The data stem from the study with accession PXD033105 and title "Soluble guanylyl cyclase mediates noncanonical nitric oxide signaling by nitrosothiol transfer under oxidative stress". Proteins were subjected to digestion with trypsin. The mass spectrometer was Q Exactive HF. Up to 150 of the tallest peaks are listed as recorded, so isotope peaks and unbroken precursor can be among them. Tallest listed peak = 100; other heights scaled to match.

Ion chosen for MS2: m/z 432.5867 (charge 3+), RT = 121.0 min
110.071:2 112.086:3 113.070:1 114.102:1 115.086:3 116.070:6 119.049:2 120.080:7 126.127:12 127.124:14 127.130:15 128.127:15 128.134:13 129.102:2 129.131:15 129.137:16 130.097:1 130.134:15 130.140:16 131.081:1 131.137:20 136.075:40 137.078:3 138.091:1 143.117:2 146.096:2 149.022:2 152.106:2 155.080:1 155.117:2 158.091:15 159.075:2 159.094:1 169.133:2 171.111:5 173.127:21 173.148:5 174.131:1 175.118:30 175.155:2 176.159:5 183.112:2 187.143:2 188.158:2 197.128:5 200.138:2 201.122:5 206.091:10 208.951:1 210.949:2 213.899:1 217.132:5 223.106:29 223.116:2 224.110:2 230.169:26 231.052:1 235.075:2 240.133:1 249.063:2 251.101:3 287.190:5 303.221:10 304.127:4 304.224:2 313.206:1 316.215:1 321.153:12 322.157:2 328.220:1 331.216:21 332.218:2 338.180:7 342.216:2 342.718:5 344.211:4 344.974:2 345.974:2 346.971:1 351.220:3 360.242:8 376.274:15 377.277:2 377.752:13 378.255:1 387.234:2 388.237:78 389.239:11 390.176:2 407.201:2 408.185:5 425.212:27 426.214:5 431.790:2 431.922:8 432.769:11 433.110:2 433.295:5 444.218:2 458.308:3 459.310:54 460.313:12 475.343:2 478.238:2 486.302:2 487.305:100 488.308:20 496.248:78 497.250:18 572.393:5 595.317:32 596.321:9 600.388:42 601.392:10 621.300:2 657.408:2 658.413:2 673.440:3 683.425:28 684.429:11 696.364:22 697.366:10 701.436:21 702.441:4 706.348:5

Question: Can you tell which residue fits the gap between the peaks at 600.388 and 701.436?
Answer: A difference of 101.048 is observed; it matches threonine (T), residue mass 101.048.

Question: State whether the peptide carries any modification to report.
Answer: Yes, report a TMT 6/10/11-plex tag on the N-terminus.

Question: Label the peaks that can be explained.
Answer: b3 at 487.305, y4 at 496.248, b2 at 388.237, a3 at 459.310, b4 at 600.388, Imm-Y at 136.075, y5 at 595.317, y1 at 175.118, internal SY-CO at 223.106, b5-H2O at 683.425, y3 at 425.212, cleaved tag at 230.169, y6 at 696.364, b1 at 331.216, b5 at 701.436, internal TV-CO at 173.127, b3 M+1 at 488.308, reporter ion at 131.137, y4 M+1 at 497.250, reporter ion at 129.137, reporter ion at 130.140, reporter ion at 129.131, reporter ion at 127.130, reporter ion at 128.127, y1-NH3 at 158.091, reporter ion at 130.134, reporter ion at 127.124, reporter ion at 128.134, y2-NH3 at 321.153, a3 M+1 at 460.313, reporter ion at 126.127, b5-H2O M+1 at 684.429, b2 M+1 at 389.239, y6 M+1 at 697.366, b4 M+1 at 601.392, a1 at 303.221, y5 M+1 at 596.321, a2 at 360.242, y2 at 338.180, y3 M+1 at 426.214, a4 at 572.393, internal TV at 201.122, y3-NH3 at 408.185, internal VA at 171.111, b5 M+1 at 702.441, Imm-R-NH3 at 112.086, Imm-Y M+1 at 137.078, a5 at 673.440, internal SY at 251.101, internal TV-H2O at 183.112, y2-NH3 M+1 at 322.157, y3-H2O at 407.201, internal SY-CO M+1 at 224.110, internal AS at 159.075, a1 M+1 at 304.224, internal VA-CO at 143.117, y4-H2O at 478.238, b1 M+1 at 332.218, y1-NH3 M+1 at 159.094, internal TV-CO M+1 at 174.131, internal AS-CO at 131.081

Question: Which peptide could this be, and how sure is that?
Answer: (+229.16)-TGVLTVASYR, 99%

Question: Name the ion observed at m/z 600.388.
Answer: It is b4 at m/z 600.388: the first 4 residues (TGVL), charge 1+.

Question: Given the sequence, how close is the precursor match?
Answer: A theoretical m/z of 432.5889 puts the error at -5.0 ppm.

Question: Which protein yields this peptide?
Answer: Prolyl 4-hydroxylase subunit alpha-2 (P4ha2, Q60716, Mus musculus), residues 373 to 382 (not unique: other genes encoding it, 2).

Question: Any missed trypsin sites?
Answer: No.